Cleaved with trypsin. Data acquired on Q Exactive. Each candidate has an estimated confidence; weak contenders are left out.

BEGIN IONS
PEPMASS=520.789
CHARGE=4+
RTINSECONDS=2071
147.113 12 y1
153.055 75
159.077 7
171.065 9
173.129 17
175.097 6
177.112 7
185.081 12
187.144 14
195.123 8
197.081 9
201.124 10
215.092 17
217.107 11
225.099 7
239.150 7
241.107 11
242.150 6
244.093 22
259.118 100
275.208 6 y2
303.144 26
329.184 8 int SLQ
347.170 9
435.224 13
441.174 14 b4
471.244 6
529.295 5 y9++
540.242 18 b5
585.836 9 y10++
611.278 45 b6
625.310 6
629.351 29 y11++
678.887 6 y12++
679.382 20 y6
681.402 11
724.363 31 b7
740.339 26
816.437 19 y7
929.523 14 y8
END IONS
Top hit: DTSHVALVSLQLHAEGFKK (0.99)
Monoisotopic mass: 2079.1113 Da
Intensity explained: 35%
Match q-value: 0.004
Measured neutral mass: 2079.127 Da
Cleavage: one end was not made by the enzyme
Order not shown by the fragments: D1-H4, A14-F17